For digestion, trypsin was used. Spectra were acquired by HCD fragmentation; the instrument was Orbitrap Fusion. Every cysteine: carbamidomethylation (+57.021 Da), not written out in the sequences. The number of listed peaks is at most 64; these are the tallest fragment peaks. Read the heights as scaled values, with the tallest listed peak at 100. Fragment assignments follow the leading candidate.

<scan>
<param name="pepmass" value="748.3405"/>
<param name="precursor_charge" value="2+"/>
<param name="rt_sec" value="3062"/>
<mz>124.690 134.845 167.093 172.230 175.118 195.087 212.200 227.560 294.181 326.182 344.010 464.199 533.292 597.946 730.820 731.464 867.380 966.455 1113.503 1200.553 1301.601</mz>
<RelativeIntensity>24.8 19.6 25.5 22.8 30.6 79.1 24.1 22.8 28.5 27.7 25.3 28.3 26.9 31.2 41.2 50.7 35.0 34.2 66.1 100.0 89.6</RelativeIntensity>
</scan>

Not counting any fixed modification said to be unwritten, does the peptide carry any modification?
The answer is no.

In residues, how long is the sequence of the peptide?
Number of residues: 13.

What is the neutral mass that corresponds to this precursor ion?
It is 1494.666 Da, since (m/z − 1.00728) × 2 gives that value.

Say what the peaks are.
y1 175.12, y7 867.38, y8 966.46, y9 1113.50, y10 1200.55, y11 1301.60, b2 195.09, y3-NH3 326.18, a2 167.09

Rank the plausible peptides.
- GHTSFVNSCYPAR (very strong)